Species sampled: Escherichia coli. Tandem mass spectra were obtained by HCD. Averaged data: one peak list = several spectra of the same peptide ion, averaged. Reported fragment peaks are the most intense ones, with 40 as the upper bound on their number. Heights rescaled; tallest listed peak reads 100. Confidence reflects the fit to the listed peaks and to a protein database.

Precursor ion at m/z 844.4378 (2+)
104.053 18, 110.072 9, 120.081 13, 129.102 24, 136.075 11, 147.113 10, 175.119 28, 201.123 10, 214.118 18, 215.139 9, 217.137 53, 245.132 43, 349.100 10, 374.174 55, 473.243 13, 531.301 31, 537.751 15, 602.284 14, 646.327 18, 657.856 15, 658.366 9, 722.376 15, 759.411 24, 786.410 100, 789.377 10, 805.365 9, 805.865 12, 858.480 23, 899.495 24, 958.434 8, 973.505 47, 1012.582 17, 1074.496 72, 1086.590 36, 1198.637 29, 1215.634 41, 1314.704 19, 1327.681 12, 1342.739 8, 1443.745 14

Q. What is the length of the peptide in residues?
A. The peptide is 14 residues long.

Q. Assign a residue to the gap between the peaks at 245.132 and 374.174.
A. Gap 129.042: glutamate (E), residue mass 129.043.

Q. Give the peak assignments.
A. 104.053 -> immonium M, 175.119 -> y1, 217.137 -> a2, 245.132 -> b2, 374.174 -> b3, 473.243 -> b4, 531.301 -> y4, 602.284 -> b5, 646.327 -> y5, 657.856 -> y11++, 658.366 -> y11++ M+1, 722.376 -> y12++, 759.411 -> y6, 858.480 -> y7, 973.505 -> y8, 1086.590 -> y9, 1215.634 -> y10, 1314.704 -> y11, 1443.745 -> y12

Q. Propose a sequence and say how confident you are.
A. MLEVEIDVLDKNNR
Assignment confidence: 0.99
Could also be: none found